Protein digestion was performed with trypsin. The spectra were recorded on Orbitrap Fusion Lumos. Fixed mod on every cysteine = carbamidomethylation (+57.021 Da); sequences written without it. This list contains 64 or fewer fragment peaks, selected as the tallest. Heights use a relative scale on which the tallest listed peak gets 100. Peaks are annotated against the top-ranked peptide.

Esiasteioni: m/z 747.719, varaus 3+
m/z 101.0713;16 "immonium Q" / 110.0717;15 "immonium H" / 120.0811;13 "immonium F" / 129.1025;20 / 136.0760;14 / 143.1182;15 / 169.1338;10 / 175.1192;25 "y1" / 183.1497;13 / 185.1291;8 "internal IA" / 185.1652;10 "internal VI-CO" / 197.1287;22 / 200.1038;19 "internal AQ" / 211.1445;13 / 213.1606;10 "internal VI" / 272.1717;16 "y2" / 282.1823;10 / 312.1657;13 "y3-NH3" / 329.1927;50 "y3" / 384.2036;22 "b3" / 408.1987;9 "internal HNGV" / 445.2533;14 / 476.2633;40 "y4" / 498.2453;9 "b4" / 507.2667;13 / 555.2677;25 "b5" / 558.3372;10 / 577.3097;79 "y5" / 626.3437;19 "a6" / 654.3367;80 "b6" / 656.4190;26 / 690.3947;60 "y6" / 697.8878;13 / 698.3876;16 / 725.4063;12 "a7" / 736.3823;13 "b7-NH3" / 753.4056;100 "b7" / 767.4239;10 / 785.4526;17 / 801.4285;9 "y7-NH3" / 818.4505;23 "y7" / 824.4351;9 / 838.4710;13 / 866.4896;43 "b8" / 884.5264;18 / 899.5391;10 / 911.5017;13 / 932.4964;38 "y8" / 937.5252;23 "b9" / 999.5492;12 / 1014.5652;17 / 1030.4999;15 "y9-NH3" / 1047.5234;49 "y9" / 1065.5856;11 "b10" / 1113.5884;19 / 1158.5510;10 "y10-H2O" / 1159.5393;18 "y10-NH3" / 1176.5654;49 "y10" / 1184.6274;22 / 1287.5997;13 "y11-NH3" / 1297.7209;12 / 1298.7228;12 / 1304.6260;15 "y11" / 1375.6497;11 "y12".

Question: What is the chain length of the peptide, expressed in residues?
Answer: 20 residues long.

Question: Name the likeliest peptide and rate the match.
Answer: {"VFHNGVVIAQEDNQLTFGPR": "99%"}

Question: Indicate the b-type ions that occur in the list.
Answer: b3, b4, b5, b6, b7, b8, b9 and b10.

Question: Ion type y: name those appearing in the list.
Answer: y1, y2, y3, y4, y5, y6, y7, y8, y9, y10, y11 and y12.

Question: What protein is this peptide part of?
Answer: Large ribosomal subunit protein uL6 (rplF, Q9KNZ9), residues 36 to 55.